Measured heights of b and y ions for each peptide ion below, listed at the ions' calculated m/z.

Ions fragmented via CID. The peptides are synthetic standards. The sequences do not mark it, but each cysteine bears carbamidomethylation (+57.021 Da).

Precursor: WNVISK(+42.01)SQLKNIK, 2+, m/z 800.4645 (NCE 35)
1) ion 260.1969: 4 y2
2) ion 301.1295: 30 b2
3) ion 372.2423: 3 y6^2
4) ion 374.2398: 17 y3
5) ion 400.1979: 25 b3
6) ion 415.7584: 1 y7^2
7) ion 500.8111: 3 y8^2
8) ion 502.3347: 15 y4
9) ion 513.2820: 9 b4
10) ion 544.3271: 5 y9^2
11) ion 549.8007: 2 b9^2
12) ion 600.3140: 17 b5
13) ion 615.4188: 14 y5
14) ion 650.4034: 29 y11^2
15) ion 670.8697: 15 b11^2
16) ion 707.4248: 16 y12^2
17) ion 727.4117: 17 b12^2
18) ion 743.4774: 16 y6
19) ion 770.4196: 11 b6
20) ion 830.5094: 38 y7
21) ion 857.4516: 3 b7
22) ion 985.5101: 8 b8
23) ion 1000.6149: 24 y8
24) ion 1087.6470: 100 y9
25) ion 1098.5942: 14 b9
26) ion 1200.7311: 50 y10
27) ion 1226.6892: 9 b10
28) ion 1299.7994: 12 y11
29) ion 1340.7321: 10 b11
30) ion 1413.8424: 1 y12
31) ion 1453.8162: 18 b12

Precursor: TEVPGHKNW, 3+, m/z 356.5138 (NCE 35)
1) ion 205.0972: 1 y1
2) ion 231.0975: 19 b2
3) ion 321.1613: 1 y5^2
4) ion 330.1660: 5 b3
5) ion 369.6877: 13 y6^2
6) ion 419.2219: 100 y7^2
7) ion 432.2221: 1 b8^2
8) ion 484.2402: 14 b5
9) ion 738.3682: 1 y6

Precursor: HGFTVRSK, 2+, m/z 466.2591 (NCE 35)
1) ion 147.1128: 5 y1
2) ion 195.0876: 55 b2
3) ion 234.1448: 3 y2
4) ion 342.1561: 24 b3
5) ion 349.6903: 16 b6^2
6) ion 369.2189: 3 y6^2
7) ion 390.2459: 5 y3
8) ion 393.2063: 37 b7^2
9) ion 397.7296: 24 y7^2
10) ion 443.2037: 11 b4
11) ion 489.3144: 11 y4
12) ion 542.2722: 5 b5
13) ion 590.3621: 58 y5
14) ion 698.3733: 8 b6
15) ion 737.4304: 76 y6
16) ion 785.4053: 13 b7
17) ion 794.4519: 100 y7

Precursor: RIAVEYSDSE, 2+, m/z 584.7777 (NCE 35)
1) ion 235.0925: 38 y2
2) ion 270.1924: 6 b2
3) ion 341.2296: 20 b3
4) ion 350.1194: 15 y3
5) ion 366.7056: 2 b6^2
6) ion 410.2216: 6 b7^2
7) ion 437.1514: 45 y4
8) ion 440.2980: 88 b4
9) ion 467.7351: 13 b8^2
10) ion 511.2511: 91 b9^2
11) ion 569.3406: 100 b5
12) ion 600.2148: 53 y5
13) ion 729.2574: 50 y6
14) ion 732.4039: 100 b6
15) ion 819.4359: 41 b7
16) ion 828.3257: 13 y7
17) ion 899.3629: 6 y8
18) ion 934.4629: 72 b8
19) ion 1021.4949: 61 b9

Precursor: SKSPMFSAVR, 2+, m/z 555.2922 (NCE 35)
1) ion 175.1190: 6 y1
2) ion 216.1343: 32 b2
3) ion 303.1663: 21 b3
4) ion 339.6676: 4 b6^2
5) ion 345.2245: 3 y3
6) ion 355.6863: 1 y6^2
7) ion 383.1836: 1 b7^2
8) ion 400.2191: 3 b4
9) ion 404.2127: 6 y7^2
10) ion 432.2565: 8 y4
11) ion 447.7287: 12 y8^2
12) ion 468.2364: 2 b9^2
13) ion 511.7762: 6 y9^2
14) ion 531.2595: 8 b5
15) ion 579.3250: 7 y5
16) ion 678.3279: 3 b6
17) ion 710.3654: 5 y6
18) ion 765.3600: 1 b7
19) ion 807.4182: 96 y7
20) ion 836.3971: 1 b8
21) ion 894.4502: 100 y8
22) ion 935.4655: 5 b9

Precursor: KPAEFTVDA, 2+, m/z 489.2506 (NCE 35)
1) ion 205.0819: 41 y2
2) ion 226.1550: 3 b2
3) ion 297.1921: 2 b3
4) ion 304.1503: 5 y3
5) ion 387.2133: 3 b7^2
6) ion 405.1980: 4 y4
7) ion 426.2347: 20 b4
8) ion 444.7267: 100 b8^2
9) ion 552.2664: 10 y5
10) ion 573.3031: 9 b5
11) ion 674.3508: 15 b6
12) ion 752.3461: 1 y7
13) ion 773.4192: 87 b7
14) ion 888.4462: 18 b8

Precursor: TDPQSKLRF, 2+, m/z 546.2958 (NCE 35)
1) ion 435.2714: 2 y3
2) ion 438.2585: 100 y7^2
3) ion 463.7563: 4 b8^2
4) ion 495.7720: 1 y8^2
5) ion 529.2253: 2 b5
6) ion 650.3984: 5 y5
7) ion 875.5098: 3 y7

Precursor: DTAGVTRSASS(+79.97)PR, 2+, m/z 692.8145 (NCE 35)
1) ion 272.1717: 57 y2
2) ion 345.1405: 1 b4
3) ion 420.6898: 2 y7^2
4) ion 439.1701: 2 y3
5) ion 444.2089: 1 b5
6) ion 471.2137: 1 y8^2
7) ion 520.7479: 2 y9^2
8) ion 526.2021: 2 y4
9) ion 545.2566: 2 b6
10) ion 549.2586: 2 y10^2
11) ion 584.7772: 3 y11^2
12) ion 597.2392: 2 y5
13) ion 635.3010: 100 y12^2
14) ion 684.2712: 48 y6
15) ion 701.3577: 2 b7
16) ion 788.3897: 1 b8
17) ion 859.4268: 5 b9
18) ion 941.4200: 2 y8
19) ion 946.4589: 2 b10
20) ion 1113.4572: 3 b11

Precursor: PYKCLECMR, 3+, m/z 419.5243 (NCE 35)
1) ion 175.1190: 6 y1
2) ion 233.5987: 14 y3^2
3) ion 261.1234: 6 b2
4) ion 275.1281: 4 b4^2
5) ion 306.1594: 6 y2
6) ion 331.6702: 5 b5^2
7) ion 354.6620: 8 y5^2
8) ion 389.2183: 7 b3
9) ion 396.1915: 9 b6^2
10) ion 434.6773: 2 y6^2
11) ion 466.1901: 37 y3
12) ion 476.2068: 3 b7^2
13) ion 498.7248: 46 y7^2
14) ion 541.7271: 3 b8^2
15) ion 549.2490: 3 b4
16) ion 580.2565: 100 y8^2
17) ion 595.2327: 18 y4
18) ion 662.3331: 2 b5
19) ion 708.3168: 6 y5
20) ion 868.3474: 12 y6

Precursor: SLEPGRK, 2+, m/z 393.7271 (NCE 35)
1) ion 147.1128: 1 y1
2) ion 201.1234: 39 b2
3) ion 229.1477: 2 y4^2
4) ion 293.6690: 7 y5^2
5) ion 330.1660: 16 b3
6) ion 350.2110: 4 y6^2
7) ion 360.2354: 2 y3
8) ion 457.2881: 100 y4
9) ion 586.3307: 39 y5
10) ion 640.3413: 3 b6

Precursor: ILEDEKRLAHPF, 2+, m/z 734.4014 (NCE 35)
1) ion 227.1754: 1 b2
2) ion 263.1390: 24 y2
3) ion 364.6949: 2 b6^2
4) ion 400.1979: 4 y3
5) ion 434.7612: 1 y7^2
6) ion 471.2449: 4 b4
7) ion 499.2825: 6 y8^2
8) ion 556.7960: 10 y9^2
9) ion 584.3191: 3 y5
10) ion 600.2875: 3 b5
11) ion 603.3355: 100 b10^2
12) ion 621.3173: 10 y10^2
13) ion 651.8619: 28 b11^2
14) ion 677.8593: 6 y11^2
15) ion 740.4202: 2 y6
16) ion 868.5152: 6 y7
17) ion 884.4836: 3 b7
18) ion 997.5677: 7 b8
19) ion 1068.6047: 18 b9
20) ion 1112.5847: 2 y9
21) ion 1205.6637: 56 b10
22) ion 1241.6273: 3 y10

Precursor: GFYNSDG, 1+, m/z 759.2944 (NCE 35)
1) ion 278.0983: 19 y3
2) ion 368.1605: 9 b3
3) ion 392.1412: 21 y4
4) ion 482.2034: 25 b4
5) ion 555.2045: 47 y5
6) ion 569.2354: 77 b5
7) ion 684.2624: 100 b6

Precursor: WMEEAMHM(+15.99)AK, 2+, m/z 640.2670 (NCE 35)
1) ion 218.1499: 7 y2
2) ion 317.1460: 4 y5^2
3) ion 318.1271: 17 b2
4) ion 352.6646: 3 y6^2
5) ion 365.1853: 18 y3
6) ion 417.1859: 2 y7^2
7) ion 447.1697: 11 b3
8) ion 458.1780: 4 b7^2
9) ion 481.7072: 16 y8^2
10) ion 502.2442: 42 y4
11) ion 531.6957: 4 b8^2
12) ion 547.2274: 27 y9^2
13) ion 567.2143: 5 b9^2
14) ion 576.2123: 30 b4
15) ion 633.2847: 36 y5
16) ion 647.2494: 2 b5
17) ion 704.3218: 38 y6
18) ion 778.2899: 9 b6
19) ion 833.3644: 36 y7
20) ion 915.3488: 16 b7
21) ion 962.4070: 100 y8
22) ion 1062.3842: 6 b8
23) ion 1093.4475: 9 y9
24) ion 1133.4213: 9 b9

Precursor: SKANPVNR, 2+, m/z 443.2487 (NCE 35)
1) ion 175.1190: 3 y1
2) ion 216.1343: 29 b2
3) ion 287.1714: 10 b3
4) ion 289.1619: 4 y2
5) ion 356.1928: 6 b7^2
6) ion 388.2303: 2 y3
7) ion 399.7327: 10 y7^2
8) ion 401.2143: 11 b4
9) ion 485.2831: 58 y4
10) ion 597.3355: 2 b6
11) ion 599.3260: 42 y5
12) ion 670.3631: 100 y6
13) ion 711.3784: 2 b7